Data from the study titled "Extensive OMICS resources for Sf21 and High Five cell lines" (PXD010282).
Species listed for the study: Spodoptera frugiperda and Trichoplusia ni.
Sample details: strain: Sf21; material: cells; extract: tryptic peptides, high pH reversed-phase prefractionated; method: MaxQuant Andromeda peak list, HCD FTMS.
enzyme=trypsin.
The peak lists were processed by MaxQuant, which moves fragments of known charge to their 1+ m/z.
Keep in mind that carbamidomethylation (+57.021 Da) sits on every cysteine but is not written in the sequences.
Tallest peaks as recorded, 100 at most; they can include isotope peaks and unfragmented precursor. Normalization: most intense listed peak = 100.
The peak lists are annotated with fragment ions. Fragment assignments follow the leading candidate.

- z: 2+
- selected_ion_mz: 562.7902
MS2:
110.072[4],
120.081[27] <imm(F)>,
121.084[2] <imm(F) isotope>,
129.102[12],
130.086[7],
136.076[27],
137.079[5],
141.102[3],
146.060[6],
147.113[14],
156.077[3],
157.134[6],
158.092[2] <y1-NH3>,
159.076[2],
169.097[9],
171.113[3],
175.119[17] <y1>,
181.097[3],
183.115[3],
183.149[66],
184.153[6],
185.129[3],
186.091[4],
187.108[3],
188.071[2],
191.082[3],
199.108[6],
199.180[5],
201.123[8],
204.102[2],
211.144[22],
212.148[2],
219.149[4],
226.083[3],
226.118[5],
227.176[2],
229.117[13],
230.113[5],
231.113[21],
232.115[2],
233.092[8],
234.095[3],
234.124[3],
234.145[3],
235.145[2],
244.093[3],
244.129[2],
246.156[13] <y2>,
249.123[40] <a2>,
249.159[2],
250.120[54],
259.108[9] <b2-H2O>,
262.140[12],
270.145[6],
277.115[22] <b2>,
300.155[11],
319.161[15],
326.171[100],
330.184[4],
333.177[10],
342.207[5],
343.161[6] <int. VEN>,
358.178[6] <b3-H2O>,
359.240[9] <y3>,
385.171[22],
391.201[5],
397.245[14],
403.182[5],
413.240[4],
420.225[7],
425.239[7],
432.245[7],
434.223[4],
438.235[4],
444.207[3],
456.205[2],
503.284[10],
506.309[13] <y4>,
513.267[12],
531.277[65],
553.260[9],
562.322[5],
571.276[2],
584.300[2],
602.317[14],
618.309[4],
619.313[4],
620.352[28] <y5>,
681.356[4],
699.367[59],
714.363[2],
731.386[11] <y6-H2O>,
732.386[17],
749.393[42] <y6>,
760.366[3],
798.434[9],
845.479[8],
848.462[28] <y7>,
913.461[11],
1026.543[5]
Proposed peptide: EFVENFLAR
Match confidence: 99%
PTMs: none | Chemical formula: C52H77N13O15 | Error: -0.3 ppm | Cleavages seen: 7 of 8 | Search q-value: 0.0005 | Observed mass: 1123.566 Da